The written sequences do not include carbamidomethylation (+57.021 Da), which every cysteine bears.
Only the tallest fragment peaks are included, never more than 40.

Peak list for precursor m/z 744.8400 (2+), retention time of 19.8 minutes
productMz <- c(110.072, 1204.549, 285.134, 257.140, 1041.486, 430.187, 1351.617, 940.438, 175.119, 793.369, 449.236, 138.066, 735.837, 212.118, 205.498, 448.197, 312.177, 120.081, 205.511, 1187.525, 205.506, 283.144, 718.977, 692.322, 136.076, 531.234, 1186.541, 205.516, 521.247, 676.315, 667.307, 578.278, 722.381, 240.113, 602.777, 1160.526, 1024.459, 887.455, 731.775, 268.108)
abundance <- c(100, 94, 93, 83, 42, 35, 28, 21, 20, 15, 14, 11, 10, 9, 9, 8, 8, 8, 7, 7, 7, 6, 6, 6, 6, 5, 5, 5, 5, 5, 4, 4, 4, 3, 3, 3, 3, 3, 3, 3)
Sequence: HFYTFTNEHHR, near certain
Mods: none
Chemical formula: C68H89N21O18
Precursor mass error: -2.7 ppm
Cleavages seen: 10 of 10
Protein's organism: Homo sapiens
Neutral mass: 1487.665 Da
Ions assigned: H immonium at 110.07 | F immonium at 120.08 | Y immonium at 136.08 | y1 at 175.12 | a2 at 257.14 | b2 at 285.13 | y2 at 312.18 | b3-H2O at 430.19 | b3 at 448.20 | y3 at 449.24 | y8²⁺ at 521.25 | b4-H2O at 531.23 | y4 at 578.28 | y9²⁺ at 602.78 | y10-H2O²⁺ at 667.31 | y10²⁺ at 676.32 | y5 at 692.32 | precursor-H2O²⁺ at 735.84 | y6 at 793.37 | y7 at 940.44 | y8-NH3 at 1024.46 | y8 at 1041.49 | y9-H2O at 1186.54 | y9-NH3 at 1187.53 | y9 at 1204.55 | y10 at 1351.62

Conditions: Biological source: Homo sapiens. The proteins had been digested by trypsin. Ions fragmented via HCD.